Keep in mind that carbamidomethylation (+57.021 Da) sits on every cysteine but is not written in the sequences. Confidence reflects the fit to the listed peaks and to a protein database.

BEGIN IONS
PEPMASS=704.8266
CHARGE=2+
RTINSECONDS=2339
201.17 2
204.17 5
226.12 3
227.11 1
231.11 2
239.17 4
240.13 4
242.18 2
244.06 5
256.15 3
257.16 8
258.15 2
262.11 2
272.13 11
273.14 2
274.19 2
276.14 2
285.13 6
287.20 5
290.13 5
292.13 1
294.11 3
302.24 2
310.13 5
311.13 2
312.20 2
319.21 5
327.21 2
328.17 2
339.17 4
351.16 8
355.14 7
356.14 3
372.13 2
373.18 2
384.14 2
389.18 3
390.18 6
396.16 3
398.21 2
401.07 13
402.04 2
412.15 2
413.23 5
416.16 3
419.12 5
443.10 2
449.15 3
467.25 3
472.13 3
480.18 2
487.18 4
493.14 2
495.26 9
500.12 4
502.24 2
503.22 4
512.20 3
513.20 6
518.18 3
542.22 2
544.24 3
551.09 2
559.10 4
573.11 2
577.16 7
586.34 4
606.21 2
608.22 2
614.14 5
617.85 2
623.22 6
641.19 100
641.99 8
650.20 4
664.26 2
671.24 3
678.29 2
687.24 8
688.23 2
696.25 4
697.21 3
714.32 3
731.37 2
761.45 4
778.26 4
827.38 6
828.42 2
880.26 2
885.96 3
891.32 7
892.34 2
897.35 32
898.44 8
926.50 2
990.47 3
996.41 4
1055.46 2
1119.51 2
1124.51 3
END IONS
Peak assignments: b3-H2O at 401.07, b2-H2O at 272.13, y4 at 390.18, y3 at 319.21, y2 at 204.17, b2 at 290.13, b3 at 419.12, b4-H2O at 500.12, y5 at 503.22, b4 at 518.18, y9 at 990.47, a6 at 731.37, y10 at 1119.51, b3-H2O 13C at 402.04
Peptide matches:
1) ECEVLQM(ox)LADGK, probability 0.99
Modified residues: oxidation on M7
Precursor mass error: +0.9 ppm
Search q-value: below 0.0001
Source protein: Transcriptional regulatory protein DegU (degU, P13800)
Position in protein: 170-181
Measured neutral mass: 1407.639 Da
Order taken from the database: E1-C2, L5-M7, G11-K12

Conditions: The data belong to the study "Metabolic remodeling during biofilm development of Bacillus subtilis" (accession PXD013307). Species sampled: Bacillus subtilis subsp. subtilis NCIB 3610 = ATCC 6051 = DSM 10. Sample conditions: strain: NCIB 3610; material: pellicle biofilm cells; time: 28 h. Digested with trypsin. The fragments were produced by HCD. The fragment scans are low resolution (about ±0.5 m/z).